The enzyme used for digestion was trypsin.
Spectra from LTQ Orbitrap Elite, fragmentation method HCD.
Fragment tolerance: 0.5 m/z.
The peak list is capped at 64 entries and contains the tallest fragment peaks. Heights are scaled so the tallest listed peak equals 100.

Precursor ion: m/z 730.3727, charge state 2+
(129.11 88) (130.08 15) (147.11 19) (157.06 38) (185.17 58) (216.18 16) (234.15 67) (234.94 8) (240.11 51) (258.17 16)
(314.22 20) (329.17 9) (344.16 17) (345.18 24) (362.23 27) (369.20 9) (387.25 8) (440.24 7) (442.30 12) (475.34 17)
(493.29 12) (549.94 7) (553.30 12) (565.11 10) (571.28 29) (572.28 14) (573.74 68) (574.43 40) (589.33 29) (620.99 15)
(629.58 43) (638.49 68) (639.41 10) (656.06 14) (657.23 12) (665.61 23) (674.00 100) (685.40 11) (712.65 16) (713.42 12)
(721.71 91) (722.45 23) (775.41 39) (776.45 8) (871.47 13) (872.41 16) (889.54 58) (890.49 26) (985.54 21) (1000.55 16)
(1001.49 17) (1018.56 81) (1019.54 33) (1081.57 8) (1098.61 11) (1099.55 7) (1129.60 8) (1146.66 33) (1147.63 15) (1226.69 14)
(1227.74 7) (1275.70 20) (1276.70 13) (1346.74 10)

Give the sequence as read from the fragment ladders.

The precursor at m/z 730.3727, charge 2+, has a neutral mass of 1458.731 Da.

y ladder, starting at 19.018 for water plus a proton, read from the C-terminus:
y1 147.11: +128.09 = K/Q
y2 234.15: +87.04 = S
y3 362.23: +128.08 = K/Q
y4 475.34: +113.11 = L/I
y5 589.33: +113.99 = N
y? 775.41: +186.08 = maybe W, or A + D, or E + G, or S + V; order not shown
y? 889.54: +114.13 = N
y? 1018.56: +129.02 = E
y? 1146.66: +128.10 = K/Q
y? 1275.70: +129.04 = E
y? 1346.74: +71.04 = A
Gap between the last y ion and the whole peptide (MH+): 113.00 = L/I

b series, N-terminal residue first, counted from a proton (1.007):
b2 185.17: +184.16 = maybe A + L/I, or P + S; order not shown
b3 314.22: +129.05 = E
b4 442.30: +128.08 = K/Q
b5 571.28: +128.98 = E
b6 685.40: +114.12 = N
b? 871.47: +186.07 = maybe W, or A + D, or E + G, or S + V; order not shown
b? 985.54: +114.07 = N
b? 1098.61: +113.07 = L/I
b? 1226.69: +128.08 = K/Q
Last b ion to MH+ minus water: 215.04 = maybe K/Q + S, or N + T; order not shown

From these steps alone: LAE(K/Q)EN[gap 186.07]NL(K/Q)S(K/Q). L is written for L/I.

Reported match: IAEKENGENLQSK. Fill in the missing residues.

Gap 186.07 -> GE (186.064)
The whole peptide comes to 1458.731 Da, against 1458.731 measured.

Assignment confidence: secure, 99%
What each peak is: 674.00: y12^2; 721.71: parent-H2O^2; 129.11: y1-H2O; 1018.56: y9; 638.49: y11^2; 573.74: y10^2; 234.15: y2; 889.54: y8; 185.17: b2; 775.41: y7; 157.06: a2; 1146.66: y10; 1019.54: y9 iso1; 589.33: y5; 571.28: b5; 362.23: y3; 890.49: y8 iso1; 345.18: y3-NH3; 985.54: b9; 1275.70: y11; 314.22: b3; 147.11: y1; 344.16: y3-H2O; 475.34: y4; 1001.49: y9-NH3; 216.18: y2-H2O; 872.41: y8-NH3; 1000.55: y9-H2O; 1147.63: y10 iso1; 1226.69: b11; 572.28: b5 iso1; 1276.70: y11 iso1; 871.47: b8; 442.30: b4; 493.29: b9^2; 553.30: b5-H2O; 1098.61: b10; 685.40: b6; 1346.74: y12; 776.45: y7 iso1; 1129.60: y10-NH3; 1081.57: b10-NH3; 1227.74: b11 iso1; 1099.55: b10 iso1; 549.94: b10^2